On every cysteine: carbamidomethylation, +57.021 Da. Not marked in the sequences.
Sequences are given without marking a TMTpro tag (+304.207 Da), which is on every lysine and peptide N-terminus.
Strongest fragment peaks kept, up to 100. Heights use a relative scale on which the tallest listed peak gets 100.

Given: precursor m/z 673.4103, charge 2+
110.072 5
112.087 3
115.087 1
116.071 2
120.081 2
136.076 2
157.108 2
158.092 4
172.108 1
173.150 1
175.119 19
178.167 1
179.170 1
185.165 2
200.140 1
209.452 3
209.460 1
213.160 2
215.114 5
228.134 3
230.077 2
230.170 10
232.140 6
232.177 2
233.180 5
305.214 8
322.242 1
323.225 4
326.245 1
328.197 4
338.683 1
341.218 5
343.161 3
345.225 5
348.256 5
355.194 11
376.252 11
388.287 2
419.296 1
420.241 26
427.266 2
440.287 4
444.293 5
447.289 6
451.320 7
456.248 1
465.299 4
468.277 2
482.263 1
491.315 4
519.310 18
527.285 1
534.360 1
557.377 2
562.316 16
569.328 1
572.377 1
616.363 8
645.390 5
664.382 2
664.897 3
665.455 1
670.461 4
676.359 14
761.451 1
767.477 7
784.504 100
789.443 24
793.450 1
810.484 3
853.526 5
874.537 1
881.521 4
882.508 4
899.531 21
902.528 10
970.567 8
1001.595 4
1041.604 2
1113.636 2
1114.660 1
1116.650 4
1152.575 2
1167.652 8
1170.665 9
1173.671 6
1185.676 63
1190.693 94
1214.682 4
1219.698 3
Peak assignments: y1 = 175.119, y2 = 232.140, y3 = 345.225, y4 = 444.293, y5 = 557.377, y6 = 670.461, y7 = 784.504, y8 = 899.531, y9 = 970.567, b1 = 376.252, b2 = 447.289, b3 = 562.316, b4 = 676.359, b5 = 789.443, b6 = 902.528, b7 = 1001.595, y1-H2O = 157.108, y1-NH3 = 158.092, y2-NH3 = 215.114, y3-NH3 = 328.197, y4-NH3 = 427.266, y7-NH3 = 767.477, y8-NH3 = 882.508, a1 = 348.256, a2 = 419.296, a5 = 761.451, a6 = 874.537, p-NH3^2+ = 664.897, internal-IV-CO = 185.165, internal-NL-CO = 200.140, internal-IV = 213.160, internal-NL = 228.134, internal-N[Deamidated]N = 230.077, internal-LIV = 326.245, internal-NLI = 341.218, internal-N[Deamidated]NL = 343.161, internal-NLIV = 440.287, internal-N[Deamidated]NLI = 456.248, imm. R-NH3 = 112.087, cleaved tag = 305.214
Candidate: AAN[Deamidated]NLIVLGR
Match probability: 99%
Intensity explained: 48%
Bond coverage: 9 of 9
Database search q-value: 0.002
Organism: Python bivittatus
Neutral mass: 1344.806 Da

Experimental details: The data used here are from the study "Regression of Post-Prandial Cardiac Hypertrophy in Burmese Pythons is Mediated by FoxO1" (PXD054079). The sample was prepared from Python bivittatus. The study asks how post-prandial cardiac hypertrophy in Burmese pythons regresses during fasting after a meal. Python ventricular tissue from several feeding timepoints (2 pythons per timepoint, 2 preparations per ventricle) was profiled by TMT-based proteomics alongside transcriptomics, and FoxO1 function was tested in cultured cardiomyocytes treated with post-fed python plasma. Experimental condition: material: heart ventricle tissue; mixed: pooled feeding timepoints (TMT multiplex). Cleaved with trypsin. The instrument used was Q Exactive HF-X. The peak lists were processed by MaxQuant, which moves fragments of known charge to their 1+ m/z.